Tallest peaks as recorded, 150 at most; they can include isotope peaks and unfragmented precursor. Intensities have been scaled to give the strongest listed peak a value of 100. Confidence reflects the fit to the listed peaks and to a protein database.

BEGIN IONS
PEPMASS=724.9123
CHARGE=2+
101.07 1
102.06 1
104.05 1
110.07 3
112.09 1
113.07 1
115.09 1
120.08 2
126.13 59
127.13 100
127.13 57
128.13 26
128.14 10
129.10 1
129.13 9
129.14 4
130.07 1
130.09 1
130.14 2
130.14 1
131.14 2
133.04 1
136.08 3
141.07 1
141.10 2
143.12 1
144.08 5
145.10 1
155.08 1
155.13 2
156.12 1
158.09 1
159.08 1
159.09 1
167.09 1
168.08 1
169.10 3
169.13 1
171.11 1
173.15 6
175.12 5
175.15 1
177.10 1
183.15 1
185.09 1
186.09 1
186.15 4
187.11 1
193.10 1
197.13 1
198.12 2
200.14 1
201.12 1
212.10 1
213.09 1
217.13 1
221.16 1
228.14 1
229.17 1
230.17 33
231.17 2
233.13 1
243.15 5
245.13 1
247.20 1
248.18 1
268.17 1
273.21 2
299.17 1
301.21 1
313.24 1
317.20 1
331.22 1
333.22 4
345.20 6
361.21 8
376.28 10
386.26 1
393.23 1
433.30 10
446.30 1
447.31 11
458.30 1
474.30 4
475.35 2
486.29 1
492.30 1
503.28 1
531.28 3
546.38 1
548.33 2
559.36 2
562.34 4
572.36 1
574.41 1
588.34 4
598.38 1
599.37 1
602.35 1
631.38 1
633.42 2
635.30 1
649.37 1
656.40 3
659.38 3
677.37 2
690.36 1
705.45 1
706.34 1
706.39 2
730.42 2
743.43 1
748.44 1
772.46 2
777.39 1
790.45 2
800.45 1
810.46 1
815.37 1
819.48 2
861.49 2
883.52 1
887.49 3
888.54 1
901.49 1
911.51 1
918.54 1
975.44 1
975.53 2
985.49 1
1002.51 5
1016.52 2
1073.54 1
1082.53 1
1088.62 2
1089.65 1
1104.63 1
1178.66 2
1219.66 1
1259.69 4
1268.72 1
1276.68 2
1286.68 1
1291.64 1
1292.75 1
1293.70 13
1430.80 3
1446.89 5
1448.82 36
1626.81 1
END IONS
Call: (+229.16)-MLNALDDAK(+229.16)
Confidence in the match: very strong
Other candidates: none close
Molecular formula: C57[13C]8H111N13[15N]2O19S; Monoisotopic mass: 1447.8110 Da; Share of listed intensity explained: 69%; Bond coverage: 8 of 8; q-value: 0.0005; Neutral mass: 1447.810 Da
Interpreted peaks: reporter ion at 127.13, reporter ion at 126.13, reporter ion at 127.13, precursor at 1448.82, intact tag at 230.17, reporter ion at 128.13, y2 at 447.31, y1 at 376.28, reporter ion at 128.14, reporter ion at 129.13, b1 at 361.21, b7 at 1002.51, b3 at 588.34, y3 at 562.34, b2 at 474.30, a1 at 333.22, reporter ion at 129.14, b4 at 659.38, b6 at 887.49, y4 at 677.37, y7 at 975.53, y8 at 1088.62, intact tag iso1 at 231.17, y5 at 790.45, y6 at 861.49, b5 at 772.46, reporter ion at 131.14, reporter ion at 130.14, reporter ion at 130.14, a2 at 446.30, a4 at 631.38, b8 at 1073.54, imm. M at 104.05, LNA internal at 299.17, b7-NH3 at 985.49

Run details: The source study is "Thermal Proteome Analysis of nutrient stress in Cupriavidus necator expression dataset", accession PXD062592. The sample was prepared from Cupriavidus necator H16. The protein sample was treated with trypsin for digestion. Instrument of acquisition: Q Exactive. Peaks come from MaxQuant's processed lists, in which most multiply charged fragments are given as 1+.